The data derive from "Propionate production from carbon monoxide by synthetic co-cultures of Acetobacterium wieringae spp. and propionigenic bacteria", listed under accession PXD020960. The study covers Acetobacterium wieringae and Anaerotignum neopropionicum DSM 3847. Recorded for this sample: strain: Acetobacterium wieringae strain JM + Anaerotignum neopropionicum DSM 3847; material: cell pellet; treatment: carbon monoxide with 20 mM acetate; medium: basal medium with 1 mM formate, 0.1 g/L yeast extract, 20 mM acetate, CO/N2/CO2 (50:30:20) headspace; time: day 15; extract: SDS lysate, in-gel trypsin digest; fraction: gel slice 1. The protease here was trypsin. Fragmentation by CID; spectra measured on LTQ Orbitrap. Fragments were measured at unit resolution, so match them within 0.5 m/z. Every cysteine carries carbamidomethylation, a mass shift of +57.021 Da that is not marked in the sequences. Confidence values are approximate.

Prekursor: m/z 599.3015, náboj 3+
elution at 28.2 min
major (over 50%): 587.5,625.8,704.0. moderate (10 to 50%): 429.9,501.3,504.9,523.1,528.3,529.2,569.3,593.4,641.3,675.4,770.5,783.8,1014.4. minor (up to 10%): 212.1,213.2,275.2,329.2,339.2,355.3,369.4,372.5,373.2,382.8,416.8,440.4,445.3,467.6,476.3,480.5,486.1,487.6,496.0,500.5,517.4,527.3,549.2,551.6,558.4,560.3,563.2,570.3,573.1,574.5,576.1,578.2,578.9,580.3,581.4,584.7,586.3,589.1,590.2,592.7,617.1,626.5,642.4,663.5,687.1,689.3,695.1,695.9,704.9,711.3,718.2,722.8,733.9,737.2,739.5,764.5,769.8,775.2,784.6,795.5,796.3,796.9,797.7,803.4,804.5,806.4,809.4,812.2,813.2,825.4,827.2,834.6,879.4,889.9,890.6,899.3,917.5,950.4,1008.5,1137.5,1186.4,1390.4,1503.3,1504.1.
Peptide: QTCGVLEEDTAFGIKK
Confidence: confident
Could also be: none close
PTMs: only the fixed ones
Formula: C77H126N20O27S
Monoisotopic mass: 1794.8822 Da
Precursor mass error: +0.3 ppm
Explained intensity: 53%
Bond coverage: 12 of 15
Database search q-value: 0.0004
Organism: Anaerotignum neopropionicum
Observed mass: 1794.883 Da
Order not fixed by the main ion series: G13-K16
Fragment ions: 213.2 b2-NH3, 382.8 y7++, 440.4 y8++, 445.3 y4, 504.9 y9++, 523.1 y14+++, 528.3 b5-H2O, 569.3 y10++, 592.7 y5, 593.4 parent-H2O+++, 625.8 y11++, 641.3 b6-H2O, 663.5 y6, 675.4 y12++, 704.0 y13++, 764.5 y7, 770.5 b7-H2O, 783.8 y14++, 834.6 y15++, 879.4 y8, 1008.5 y9, 1014.4 b9-H2O, 1137.5 y10